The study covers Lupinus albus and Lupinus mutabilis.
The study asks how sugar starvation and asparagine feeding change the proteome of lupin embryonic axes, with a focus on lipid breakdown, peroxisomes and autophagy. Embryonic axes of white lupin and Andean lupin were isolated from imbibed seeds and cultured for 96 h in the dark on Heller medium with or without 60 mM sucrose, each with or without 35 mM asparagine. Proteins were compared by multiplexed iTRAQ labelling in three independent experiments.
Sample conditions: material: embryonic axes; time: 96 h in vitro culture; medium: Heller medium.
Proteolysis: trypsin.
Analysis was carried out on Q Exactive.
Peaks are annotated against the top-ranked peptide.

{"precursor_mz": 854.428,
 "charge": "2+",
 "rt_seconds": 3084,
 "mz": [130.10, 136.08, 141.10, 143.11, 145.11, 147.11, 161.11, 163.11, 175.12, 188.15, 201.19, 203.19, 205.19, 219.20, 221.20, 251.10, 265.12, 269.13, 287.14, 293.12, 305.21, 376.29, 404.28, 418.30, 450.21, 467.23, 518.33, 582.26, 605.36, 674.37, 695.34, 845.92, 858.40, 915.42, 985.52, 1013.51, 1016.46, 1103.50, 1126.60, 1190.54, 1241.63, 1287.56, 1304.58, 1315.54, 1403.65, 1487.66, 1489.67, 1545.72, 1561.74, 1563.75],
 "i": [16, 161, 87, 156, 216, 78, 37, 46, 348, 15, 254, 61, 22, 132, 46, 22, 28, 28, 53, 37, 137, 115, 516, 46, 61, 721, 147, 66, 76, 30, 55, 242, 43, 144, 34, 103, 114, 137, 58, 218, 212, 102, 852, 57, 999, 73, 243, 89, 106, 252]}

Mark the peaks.
175.12: y(1) | 467.23: y(3) | 582.26: y(4) | 695.34: y(5) | 858.40: y(6) | 915.42: y(7) | 1016.46: y(8) | 1103.50: y(9) | 1190.54: y(10) | 1304.58: y(11) | 404.28: b(1) | 518.33: b(2) | 605.36: b(3) | 1013.51: b(7) | 1126.60: b(8) | 1241.63: b(9) | 287.14: y(2)-NH3 | 1287.56: y(11)-NH3 | 674.37: b(4)-H2O | 376.29: a(1) | 985.52: a(7) | 845.92: prec-NH3^2+ | 265.12: internal YE-CO | 293.12: internal YE | 136.08: immonium Y | 305.21: cleaved tag

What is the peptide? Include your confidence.
(+304.21)-VNSSTGYIDYER
How sure: very strong

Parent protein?
Serine hydroxymethyltransferase (Lalb_Chr08g0230451, A0A6A4Q289, Lupinus albus), residues 161 to 172 (other genes whose proteins hold it: 2).

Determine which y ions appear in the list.
y1, y3, y4, y5, y6, y7, y8, y9, y10 and y11.

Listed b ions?
b1, b2, b3, b7, b8 and b9.